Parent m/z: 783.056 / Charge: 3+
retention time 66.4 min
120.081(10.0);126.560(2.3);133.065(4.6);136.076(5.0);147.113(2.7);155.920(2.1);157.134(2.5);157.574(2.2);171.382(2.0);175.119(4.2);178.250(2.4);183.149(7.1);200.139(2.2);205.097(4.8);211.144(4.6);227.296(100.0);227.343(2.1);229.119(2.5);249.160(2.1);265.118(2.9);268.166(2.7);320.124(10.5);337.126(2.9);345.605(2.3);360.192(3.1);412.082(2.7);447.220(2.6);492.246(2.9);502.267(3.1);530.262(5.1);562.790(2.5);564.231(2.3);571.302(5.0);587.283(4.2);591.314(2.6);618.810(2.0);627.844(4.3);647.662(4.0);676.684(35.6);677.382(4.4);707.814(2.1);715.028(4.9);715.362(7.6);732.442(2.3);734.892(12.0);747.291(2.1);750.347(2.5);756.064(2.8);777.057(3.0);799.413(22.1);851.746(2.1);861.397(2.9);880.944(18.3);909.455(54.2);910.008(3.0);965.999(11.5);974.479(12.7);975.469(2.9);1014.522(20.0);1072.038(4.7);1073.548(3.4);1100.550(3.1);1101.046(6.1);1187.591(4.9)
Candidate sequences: {"FGDPLGYEDVIPEADREGVIR": 0.99}
Modifications: none
Calculated mass: 2346.1492 Da
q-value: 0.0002
From protein: Integrin alpha-M (ITGAM, P11215)
Protein's organism: Homo sapiens
Observed mass: 2346.146 Da
Explained peaks:
y16^2+	909.46
y18^3+	676.68
y14^2+	799.41
y18^2+	1014.52
y15^2+	880.94
y13^2+	734.89
y17^2+	966.00
b3	320.12
immonium F	120.08
y19^3+ isotope	715.36
int(PL-28)	183.15
y20^2+ isotope	1101.05
b5	530.26
y10^2+	571.30
immonium Y	136.08
y19^3+	715.03
b2	205.10
y19^2+	1072.04
int(PL)	211.14
y12^2+	677.38
y11^2+	627.84
y1	175.12
b6	587.28
y20^2+	1100.55
a5	502.27
p-18^3+	777.06
int(PLG)	268.17
y10-17^2+	562.79
b7	750.35
Further peaks fit a co-eluting peptide: YTLNVLEDLGDGQK (2+, m/z 782.90): y1 147.11, b2 265.12, y4 447.22, b4 492.25, b5 591.31, y8 861.40, y9 974.48, y10 1073.55, y11 1187.59

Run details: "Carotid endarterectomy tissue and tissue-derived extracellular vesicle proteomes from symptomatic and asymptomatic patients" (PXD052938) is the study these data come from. The specimen is from Homo sapiens. Protease used: trypsin. Mass spectrometer: Orbitrap Exploris 480. Fragmentation method: HCD.